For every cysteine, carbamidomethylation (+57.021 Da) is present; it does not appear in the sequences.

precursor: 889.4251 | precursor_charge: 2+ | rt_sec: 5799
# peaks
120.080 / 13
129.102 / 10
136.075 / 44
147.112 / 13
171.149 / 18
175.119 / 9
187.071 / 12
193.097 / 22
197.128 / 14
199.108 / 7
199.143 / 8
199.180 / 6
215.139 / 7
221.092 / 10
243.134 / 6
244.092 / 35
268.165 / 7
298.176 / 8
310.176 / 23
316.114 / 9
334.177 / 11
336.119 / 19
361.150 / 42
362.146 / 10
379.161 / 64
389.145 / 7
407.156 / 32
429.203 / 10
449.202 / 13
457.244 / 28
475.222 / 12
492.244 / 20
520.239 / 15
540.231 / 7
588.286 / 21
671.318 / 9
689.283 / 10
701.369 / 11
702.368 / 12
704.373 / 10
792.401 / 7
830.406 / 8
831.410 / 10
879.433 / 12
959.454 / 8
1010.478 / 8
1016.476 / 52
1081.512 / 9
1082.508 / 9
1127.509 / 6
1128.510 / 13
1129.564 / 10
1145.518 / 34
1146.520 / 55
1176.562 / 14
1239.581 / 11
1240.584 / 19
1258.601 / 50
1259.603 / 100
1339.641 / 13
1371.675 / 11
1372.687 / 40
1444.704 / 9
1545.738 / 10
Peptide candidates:
1. ADGYILEGEELMFYK (confidence 99%)
Explained intensity: 51% | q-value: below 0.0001 | Precursor neutral mass: 1776.836 Da
Matched peaks:
120.080  imm(F)
129.102  y1-H2O+
136.075  imm(Y)
147.112  y1+
187.071  b2+
244.092  b3+
310.176  y2+
316.114  int(EGE)
334.177  int(GYI)
336.119  int(DGY)
379.161  a4+
389.145  b4-H2O+
407.156  b4+
449.202  int(DGYI)
457.244  y3+
492.244  a5+
520.239  b5+
588.286  y4+
701.369  y5+
830.406  y6+
959.454  y7+
1016.476  y8+
1127.509  y9-H2O+
1145.518  y9+
1240.584  y10-H2O+
1258.601  y10+
1371.675  y11+

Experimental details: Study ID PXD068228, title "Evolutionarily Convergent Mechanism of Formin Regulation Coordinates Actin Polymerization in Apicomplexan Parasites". Species sampled: Toxoplasma gondii ME49. Conditions of this sample: strain: ME49; extract: in-gel tryptic digest. The protease used was trypsin. Acquired on Orbitrap Eclipse.